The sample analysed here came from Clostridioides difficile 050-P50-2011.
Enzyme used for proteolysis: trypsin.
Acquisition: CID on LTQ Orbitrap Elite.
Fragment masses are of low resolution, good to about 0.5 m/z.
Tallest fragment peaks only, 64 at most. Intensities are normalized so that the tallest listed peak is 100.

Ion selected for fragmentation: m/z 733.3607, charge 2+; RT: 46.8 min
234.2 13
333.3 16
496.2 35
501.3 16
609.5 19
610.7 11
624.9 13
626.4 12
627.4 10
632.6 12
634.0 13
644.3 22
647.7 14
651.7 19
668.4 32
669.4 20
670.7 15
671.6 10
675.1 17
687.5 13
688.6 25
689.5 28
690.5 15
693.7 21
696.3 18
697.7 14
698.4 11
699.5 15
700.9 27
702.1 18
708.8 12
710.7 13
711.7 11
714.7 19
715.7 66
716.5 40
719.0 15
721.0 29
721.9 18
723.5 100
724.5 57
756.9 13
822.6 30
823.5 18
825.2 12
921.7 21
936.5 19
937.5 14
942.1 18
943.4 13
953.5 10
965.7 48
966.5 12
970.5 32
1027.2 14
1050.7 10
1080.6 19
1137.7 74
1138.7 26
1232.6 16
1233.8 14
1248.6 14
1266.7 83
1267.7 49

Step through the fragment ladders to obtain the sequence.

The precursor is at m/z 733.3607, its charge is 2+, and its neutral mass is 1464.707 Da.

y ions: C-terminus first, starting mass water plus a proton (19.018):
y2 234.2: +215.2 = a gap that could be K/Q + S, or N + T
y3 333.3: +99.1 = V
y4 496.2: +162.9 = Y
y5 609.5: +113.3 = L/I
y6 723.5: +114.0 = N
y7 822.6: +99.1 = V
y 965.7: +143.1 = a gap of unknown composition
y 1080.6: +114.9 = D
y 1137.7: +57.1 = G
y 1266.7: +129.0 = E
Last y -> MH+ (whole peptide): 199.0 = a gap that could be A + K/Q

b ladder from the N-terminus, baseline proton = 1.007:
b 501.3: +500.3 = a gap of unknown composition
b 644.3: +143.0 = a gap of unknown composition
b 970.5: +326.2 = a mass that would fit Y + Y
b 1232.6: +262.1 = a gap that could be D + F, or D + M(+15.99), or M + M, or V + Y
Last b ion to MH+ minus water: 215.1 = a gap that could be K/Q + S, or N + T

These steps get as far as [199.0 Da]EGD[143.0 Da]VNLYV[215.2 Da], leaving the gaps open. I and L are not distinguished.

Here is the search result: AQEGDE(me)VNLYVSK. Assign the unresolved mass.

199.0: AQ, 199.096 by calculation
143.0: E(me), 143.058 by calculation
215.2: SK, 215.127 by calculation
Peptide mass: 1464.710 Da (calculated).

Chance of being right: 0.90
Peak annotations:
234.2: y2
333.3: y3
496.2: y4
501.3: b5
609.5: y5
626.4: b6-H2O
634.0: y11²⁺
644.3: b6
723.5: y6
822.6: y7
823.5: y7 isotope
953.5: b9-NH3
965.7: y8
966.5: y8 isotope
970.5: b9
1080.6: y9
1137.7: y10
1138.7: y10 isotope
1232.6: b11
1233.8: b11 isotope
1266.7: y11
1267.7: y11 isotope